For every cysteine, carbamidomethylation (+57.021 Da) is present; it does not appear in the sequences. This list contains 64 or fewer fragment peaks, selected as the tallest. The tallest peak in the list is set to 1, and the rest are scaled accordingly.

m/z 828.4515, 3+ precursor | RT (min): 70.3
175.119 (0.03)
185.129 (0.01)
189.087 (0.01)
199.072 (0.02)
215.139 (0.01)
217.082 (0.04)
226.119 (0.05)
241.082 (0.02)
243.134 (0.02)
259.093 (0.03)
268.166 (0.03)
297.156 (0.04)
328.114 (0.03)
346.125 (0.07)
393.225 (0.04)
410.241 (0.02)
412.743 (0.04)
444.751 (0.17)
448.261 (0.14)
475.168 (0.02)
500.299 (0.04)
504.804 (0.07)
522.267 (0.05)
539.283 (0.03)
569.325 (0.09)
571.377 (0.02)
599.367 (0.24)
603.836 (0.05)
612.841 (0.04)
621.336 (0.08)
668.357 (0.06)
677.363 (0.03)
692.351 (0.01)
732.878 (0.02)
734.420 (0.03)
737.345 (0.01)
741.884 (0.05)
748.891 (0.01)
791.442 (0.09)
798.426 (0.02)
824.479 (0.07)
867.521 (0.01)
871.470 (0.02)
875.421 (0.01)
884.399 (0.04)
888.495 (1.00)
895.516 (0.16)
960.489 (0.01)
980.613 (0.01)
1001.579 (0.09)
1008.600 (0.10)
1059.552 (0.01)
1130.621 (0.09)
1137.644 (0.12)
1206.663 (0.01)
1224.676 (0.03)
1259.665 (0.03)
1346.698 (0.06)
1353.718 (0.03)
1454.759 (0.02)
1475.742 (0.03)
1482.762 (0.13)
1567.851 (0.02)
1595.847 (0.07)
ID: RPFVVPQALESEEIPGIVEAFR
Match confidence: very strong
Formula: C114H179N29O33
Calculated mass: 2482.3220 Da
Intensity explained: 97%
Cleavages seen: 16 of 21
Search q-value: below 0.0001
Source protein: Alkene reductase (GPY51_04520, A0A6L9JKG0)
Organism: Photorhabdus laumondii
Order not shown by the fragments: R1-V4, P6-Q7, A20-F21
Matched peaks: [(888.495, "y8"), (599.367, "b5"), (444.751, "y8++"), (895.516, "b8"), (448.261, "b8++"), (1482.762, "b13"), (1137.644, "b10"), (1008.600, "b9"), (569.325, "b10++"), (791.442, "y7"), (1001.579, "y9"), (1130.621, "y10"), (621.336, "y5"), (1595.847, "b14"), (824.479, "b7"), (504.804, "b9++"), (346.125, "internal ESE"), (1346.698, "y12"), (668.357, "b12-H2O++"), (741.884, "b13++"), (603.836, "b11-H2O++"), (522.267, "y4"), (226.119, "internal PQ"), (217.082, "internal ES"), (412.743, "b7++"), (393.225, "y3"), (297.156, "internal PQA"), (500.299, "b4"), (612.841, "b11++"), (259.093, "internal EE"), (539.283, "internal PQALE"), (175.119, "y1"), (734.420, "y6"), (1259.665, "y11"), (1475.742, "y13"), (328.114, "internal ESE-H2O"), (268.166, "internal IPG"), (1224.676, "b11"), (1353.718, "b12"), (677.363, "b12++"), (1567.851, "a14"), (243.134, "internal LE"), (199.072, "internal ES-H2O"), (571.377, "a5"), (475.168, "internal ESEE"), (798.426, "b14++"), (871.470, "y8-NH3"), (410.241, "internal PQAL"), (732.878, "b13-H2O++"), (1454.759, "a13"), (241.082, "internal EE-H2O"), (980.613, "a9"), (215.139, "internal LE-CO"), (185.129, "internal AL"), (189.087, "internal ES-CO"), (867.521, "a8"), (1206.663, "b11-H2O")]

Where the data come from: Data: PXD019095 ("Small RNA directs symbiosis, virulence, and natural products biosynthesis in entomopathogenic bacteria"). The specimen is from Photorhabdus laumondii. Enzymatic digestion was performed using trypsin. Which instrument? Q Exactive.